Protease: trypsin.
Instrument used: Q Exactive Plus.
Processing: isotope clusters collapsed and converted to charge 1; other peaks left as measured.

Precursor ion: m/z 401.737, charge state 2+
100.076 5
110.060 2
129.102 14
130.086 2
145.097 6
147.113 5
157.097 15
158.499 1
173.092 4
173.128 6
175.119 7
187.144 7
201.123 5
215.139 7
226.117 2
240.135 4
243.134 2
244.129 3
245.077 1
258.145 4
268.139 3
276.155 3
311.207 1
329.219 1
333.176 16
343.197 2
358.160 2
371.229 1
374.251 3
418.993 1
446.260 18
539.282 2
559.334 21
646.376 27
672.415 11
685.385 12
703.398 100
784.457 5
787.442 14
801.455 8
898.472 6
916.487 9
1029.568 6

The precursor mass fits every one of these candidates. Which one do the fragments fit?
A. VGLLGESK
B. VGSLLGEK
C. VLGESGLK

B, i.e. VGSLLGEK. Matches (b and y ions) = 4 for A, 8 for B and 2 for C.

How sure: 0.99
Interpreted peaks:
703.398 y7
646.376 y6
446.260 y4
333.176 y3
157.097 b2
129.102 a2
685.385 y7-H2O
173.128 SL-CO internal
147.113 y1
201.123 SL internal
258.145 y2-H2O
244.129 b3
276.155 y2
130.086 y1-NH3
343.197 y7-H2O(2+)
226.117 b3-H2O
371.229 GSLL internal